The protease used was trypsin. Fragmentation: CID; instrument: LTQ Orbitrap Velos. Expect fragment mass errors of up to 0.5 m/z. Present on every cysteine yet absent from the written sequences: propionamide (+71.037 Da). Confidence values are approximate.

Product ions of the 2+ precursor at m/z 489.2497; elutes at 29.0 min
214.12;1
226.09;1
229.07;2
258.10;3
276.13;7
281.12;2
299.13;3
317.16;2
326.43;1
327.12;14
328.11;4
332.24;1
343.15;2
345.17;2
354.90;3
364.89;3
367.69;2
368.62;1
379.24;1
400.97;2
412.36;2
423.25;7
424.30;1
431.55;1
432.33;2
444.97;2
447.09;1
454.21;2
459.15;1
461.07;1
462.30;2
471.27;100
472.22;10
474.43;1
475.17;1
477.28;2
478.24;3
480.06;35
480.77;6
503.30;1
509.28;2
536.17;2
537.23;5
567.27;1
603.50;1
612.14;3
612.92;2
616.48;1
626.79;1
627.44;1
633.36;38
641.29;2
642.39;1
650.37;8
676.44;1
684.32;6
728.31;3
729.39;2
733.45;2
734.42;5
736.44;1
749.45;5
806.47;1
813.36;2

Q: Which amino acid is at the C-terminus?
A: That is lysine (K).

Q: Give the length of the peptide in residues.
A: Residues: 8.

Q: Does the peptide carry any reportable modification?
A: None.

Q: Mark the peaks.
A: 633.36: y(5) | 480.06: precursor-H2O^2 | 327.12: b(3)-H2O | 276.13: y(2) | 423.25: y(3) | 684.32: b(6)-H2O | 537.23: b(5)-H2O | 734.42: y(6) | 258.10: y(2)-H2O | 813.36: b(7)-H2O | 536.17: y(4) | 424.30: y(3) isotope

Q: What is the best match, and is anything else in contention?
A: ENTPLFEK, very strong, 99%

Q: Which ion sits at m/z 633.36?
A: m/z 633.36 is assigned as y(5), that is, the last 5 residues (PLFEK), charge 1+.

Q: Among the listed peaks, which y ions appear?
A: y2, y3, y4, y5 and y6.

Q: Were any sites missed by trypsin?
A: Zero missed sites.